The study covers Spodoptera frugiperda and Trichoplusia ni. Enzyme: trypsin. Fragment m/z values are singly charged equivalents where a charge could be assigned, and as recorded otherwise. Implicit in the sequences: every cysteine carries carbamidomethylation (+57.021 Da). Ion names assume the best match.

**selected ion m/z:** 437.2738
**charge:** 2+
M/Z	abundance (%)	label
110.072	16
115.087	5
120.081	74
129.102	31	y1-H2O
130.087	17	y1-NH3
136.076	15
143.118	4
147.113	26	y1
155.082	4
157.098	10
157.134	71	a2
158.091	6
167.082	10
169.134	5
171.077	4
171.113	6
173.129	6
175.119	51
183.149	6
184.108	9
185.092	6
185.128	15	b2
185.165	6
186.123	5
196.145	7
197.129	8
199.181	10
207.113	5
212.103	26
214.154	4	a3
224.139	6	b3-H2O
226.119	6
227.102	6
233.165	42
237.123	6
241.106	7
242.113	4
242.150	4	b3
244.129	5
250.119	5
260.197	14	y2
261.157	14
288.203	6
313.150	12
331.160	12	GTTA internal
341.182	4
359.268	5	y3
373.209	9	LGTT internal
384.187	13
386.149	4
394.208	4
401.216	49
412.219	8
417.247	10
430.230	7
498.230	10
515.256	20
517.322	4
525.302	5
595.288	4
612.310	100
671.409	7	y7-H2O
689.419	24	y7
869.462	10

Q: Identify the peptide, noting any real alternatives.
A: ALGTTAVLK
Match confidence: high, 98%

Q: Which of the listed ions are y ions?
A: y1, y2, y3 and y7.

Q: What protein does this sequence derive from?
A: Proteasome subunit beta (LOC118273178, A0A2H1WXA3, Spodoptera frugiperda), residues 245 to 253 (other genes whose proteins hold it: 2).

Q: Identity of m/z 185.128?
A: The ion observed at m/z 185.128 is b2. It represents the first 2 residues (AL), charge 1+.

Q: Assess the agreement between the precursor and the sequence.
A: Against the calculated m/z of 437.2738, the error is -0.1 ppm.